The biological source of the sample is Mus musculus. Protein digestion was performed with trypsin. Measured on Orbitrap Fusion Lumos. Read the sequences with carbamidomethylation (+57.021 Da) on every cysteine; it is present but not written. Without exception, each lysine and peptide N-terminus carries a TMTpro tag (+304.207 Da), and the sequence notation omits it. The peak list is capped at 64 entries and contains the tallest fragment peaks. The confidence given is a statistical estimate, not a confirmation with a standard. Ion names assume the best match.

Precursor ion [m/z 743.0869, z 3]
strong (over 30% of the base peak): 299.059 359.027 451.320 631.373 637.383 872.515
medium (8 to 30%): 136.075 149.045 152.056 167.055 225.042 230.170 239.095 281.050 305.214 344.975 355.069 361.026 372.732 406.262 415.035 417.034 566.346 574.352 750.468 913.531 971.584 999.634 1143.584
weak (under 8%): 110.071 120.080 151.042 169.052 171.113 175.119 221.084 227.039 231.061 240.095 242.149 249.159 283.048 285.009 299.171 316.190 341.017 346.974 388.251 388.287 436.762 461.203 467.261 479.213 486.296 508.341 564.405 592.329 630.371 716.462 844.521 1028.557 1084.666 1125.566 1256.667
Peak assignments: Imm-Y at 136.075, internal AGL at 242.149, internal GLQ at 299.171, cleaved tag at 305.214, b(1) at 406.262, y(1) at 451.320, internal PAGLQ at 467.261, y(2) at 566.346, b(3) at 574.352, b(4) at 631.373, y(3) at 637.383, y(4) at 750.468, a(6) at 844.521, b(6) at 872.515, y(5) at 913.531, b(7) at 971.584, y(6) at 1028.557, b(8) at 1084.666, y(7)-H2O at 1125.566, y(7) at 1143.584, y(8) at 1256.667
Leading candidate: TPAGLQVLN[+0.9840]DYLADK, probability 0.99
Calculated monoisotopic mass: 2226.2393 Da; Cleavages seen: 12 of 14; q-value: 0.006; Measured neutral mass: 2226.239 Da; Order not shown by the fragments: P2-A3, L5-Q6